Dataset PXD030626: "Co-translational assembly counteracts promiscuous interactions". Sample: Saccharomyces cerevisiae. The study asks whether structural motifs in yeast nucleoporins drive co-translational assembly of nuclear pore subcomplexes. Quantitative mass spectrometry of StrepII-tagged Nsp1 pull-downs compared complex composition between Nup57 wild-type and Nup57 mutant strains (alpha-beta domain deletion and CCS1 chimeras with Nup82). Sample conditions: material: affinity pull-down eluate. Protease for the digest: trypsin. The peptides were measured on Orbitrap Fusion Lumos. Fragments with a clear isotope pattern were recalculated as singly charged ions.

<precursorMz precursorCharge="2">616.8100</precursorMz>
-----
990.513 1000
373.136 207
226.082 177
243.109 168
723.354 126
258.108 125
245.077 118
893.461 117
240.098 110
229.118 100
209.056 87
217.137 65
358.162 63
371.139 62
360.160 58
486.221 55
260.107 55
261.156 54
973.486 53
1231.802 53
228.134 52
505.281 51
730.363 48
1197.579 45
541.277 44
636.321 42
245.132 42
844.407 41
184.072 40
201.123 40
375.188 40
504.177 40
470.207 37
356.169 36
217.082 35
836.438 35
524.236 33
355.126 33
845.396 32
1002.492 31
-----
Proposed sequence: NQPGLSMMLNK
Conf.: confident
Modifications: none
Formula: C51H89N15O16S2
Share of listed intensity explained: 55%
Protein's organism: Saccharomyces cerevisiae
Order not shown by the fragments: N1-Q2, M8-L9, N10-K11
Labelled peaks:
internal LS: 201.123
internal ML-CO: 217.137
b_2-NH3: 226.082
internal LN: 228.134
b_2: 243.109
internal ML: 245.132
y_2: 261.156
y_4: 505.281
y_5: 636.321
y_6: 723.354
y_7: 836.438
y_8: 893.461
y_9-NH3: 973.486
y_9: 990.513